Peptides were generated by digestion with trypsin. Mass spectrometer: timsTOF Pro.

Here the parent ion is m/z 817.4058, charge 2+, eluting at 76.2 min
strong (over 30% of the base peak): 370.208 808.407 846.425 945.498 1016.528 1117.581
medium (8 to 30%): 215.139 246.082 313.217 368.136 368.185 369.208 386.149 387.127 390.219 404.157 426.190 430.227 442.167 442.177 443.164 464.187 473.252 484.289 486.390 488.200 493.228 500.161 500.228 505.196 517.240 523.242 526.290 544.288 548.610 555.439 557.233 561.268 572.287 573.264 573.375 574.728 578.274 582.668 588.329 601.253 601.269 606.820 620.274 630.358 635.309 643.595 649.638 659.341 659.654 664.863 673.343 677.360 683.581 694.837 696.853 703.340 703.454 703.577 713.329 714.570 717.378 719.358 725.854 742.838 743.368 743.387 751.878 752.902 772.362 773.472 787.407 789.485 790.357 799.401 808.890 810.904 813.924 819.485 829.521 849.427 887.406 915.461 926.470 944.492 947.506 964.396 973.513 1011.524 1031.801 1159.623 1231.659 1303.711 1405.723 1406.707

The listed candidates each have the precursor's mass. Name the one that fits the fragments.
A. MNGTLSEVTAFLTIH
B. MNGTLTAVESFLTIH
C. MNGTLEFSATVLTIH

B, peptide MNGTLTAVESFLTIH. The counts of b and y ions that match are 5 for A, 9 for B and 4 for C.

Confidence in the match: very strong
Assigned peaks:
  370.208 y3
  386.149 b4-H2O
  387.127 b4-NH3
  404.157 b4
  473.252 y8++
  517.240 b5
  630.358 y5
  808.407 precursor-H2O++
  808.890 precursor-NH3++
  846.425 y7
  945.498 y8
  1016.528 y9
  1117.581 y10